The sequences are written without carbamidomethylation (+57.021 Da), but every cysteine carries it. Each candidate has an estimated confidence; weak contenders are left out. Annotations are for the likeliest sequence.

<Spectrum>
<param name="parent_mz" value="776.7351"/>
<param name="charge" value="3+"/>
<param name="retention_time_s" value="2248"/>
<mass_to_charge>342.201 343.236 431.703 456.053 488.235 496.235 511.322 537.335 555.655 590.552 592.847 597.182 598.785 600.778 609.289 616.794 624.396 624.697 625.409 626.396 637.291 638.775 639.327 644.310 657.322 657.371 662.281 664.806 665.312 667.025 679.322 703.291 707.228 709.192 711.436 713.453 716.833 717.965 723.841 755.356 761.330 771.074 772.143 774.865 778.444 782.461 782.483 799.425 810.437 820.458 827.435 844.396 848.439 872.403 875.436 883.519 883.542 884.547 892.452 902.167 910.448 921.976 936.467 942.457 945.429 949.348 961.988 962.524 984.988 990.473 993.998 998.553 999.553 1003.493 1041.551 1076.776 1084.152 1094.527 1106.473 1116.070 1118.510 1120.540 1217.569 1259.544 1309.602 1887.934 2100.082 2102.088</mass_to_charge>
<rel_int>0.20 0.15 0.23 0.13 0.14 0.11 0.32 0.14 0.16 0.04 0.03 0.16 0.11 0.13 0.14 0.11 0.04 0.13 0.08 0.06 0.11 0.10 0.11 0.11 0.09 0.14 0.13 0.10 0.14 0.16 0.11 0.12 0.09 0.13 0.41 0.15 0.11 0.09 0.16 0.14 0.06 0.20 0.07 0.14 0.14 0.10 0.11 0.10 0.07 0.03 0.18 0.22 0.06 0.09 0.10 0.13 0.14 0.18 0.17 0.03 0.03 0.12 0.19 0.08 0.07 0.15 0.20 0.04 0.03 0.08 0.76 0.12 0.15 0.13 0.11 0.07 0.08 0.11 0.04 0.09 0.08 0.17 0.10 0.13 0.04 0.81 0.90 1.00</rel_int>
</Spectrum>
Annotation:
y_3: 343.236
y_5: 511.322
y_6: 624.396
y_7: 711.436
y_8: 782.483
y_9: 883.519
y_10: 998.553
y_16^2: 827.435
y_18: 1887.934
y_19^2: 993.998
y_20: 2100.082
b_3: 342.201
y_17-17^2: 892.452
y_20-18^2: 1041.551
b_6-18: 657.322
b_16-17^2: 844.396
b_19-17^2: 984.988
p-17^3: 771.074
y_10 M+1: 999.553
Putative peptide: VEIVSM[Oxidation]NHGFTVDTASLPAPVK, probability 0.99
Molecular formula: C103H166N26O33S; Calculated monoisotopic mass: 2327.1831 Da; Mass error: +0.1 ppm; Matched intensity: 38%; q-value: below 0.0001; Protein's organism: Caulobacter vibrioides; Precursor neutral mass: 2327.183 Da

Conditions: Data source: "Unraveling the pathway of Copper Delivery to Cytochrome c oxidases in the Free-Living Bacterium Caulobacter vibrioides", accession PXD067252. In terms of species, the sample is from Caulobacter vibrioides NA1000. Recorded for this sample: strain: NA1000; material: whole cells. Digestion enzyme: trypsin. The mass spectrometer used for acquisition was timsTOF Pro.